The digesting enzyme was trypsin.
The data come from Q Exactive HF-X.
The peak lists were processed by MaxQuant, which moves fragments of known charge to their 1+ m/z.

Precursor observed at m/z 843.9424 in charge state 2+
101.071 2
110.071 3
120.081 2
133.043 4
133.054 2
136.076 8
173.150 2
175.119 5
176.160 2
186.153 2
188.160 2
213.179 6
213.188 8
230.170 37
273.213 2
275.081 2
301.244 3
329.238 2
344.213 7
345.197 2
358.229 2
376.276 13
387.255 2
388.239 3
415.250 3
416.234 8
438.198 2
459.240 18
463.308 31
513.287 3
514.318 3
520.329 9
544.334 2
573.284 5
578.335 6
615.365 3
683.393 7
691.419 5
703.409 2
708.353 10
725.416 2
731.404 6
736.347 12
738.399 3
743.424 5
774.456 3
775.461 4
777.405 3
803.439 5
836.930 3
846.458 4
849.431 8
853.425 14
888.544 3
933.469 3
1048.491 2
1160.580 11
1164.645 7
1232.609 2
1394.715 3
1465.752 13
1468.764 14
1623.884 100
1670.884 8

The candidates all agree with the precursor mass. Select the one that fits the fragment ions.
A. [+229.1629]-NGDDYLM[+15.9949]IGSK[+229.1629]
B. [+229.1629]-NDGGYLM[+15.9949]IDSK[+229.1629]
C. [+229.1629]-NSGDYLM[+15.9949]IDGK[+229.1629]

Select B ([+229.1629]-NDGGYLM[+15.9949]IDSK[+229.1629]).

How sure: 99%
Assigned peaks:
- y1, 376.276
- y2, 463.308
- y3, 578.335
- y4, 691.419
- b1, 344.213
- b2, 459.240
- b4, 573.284
- b5, 736.347
- b6, 849.431
- y5-64, 774.456
- y9-64, 1164.645
- b9-64, 1160.580
- a5, 708.353
- Imm-Y, 136.076
- tag ion, 230.170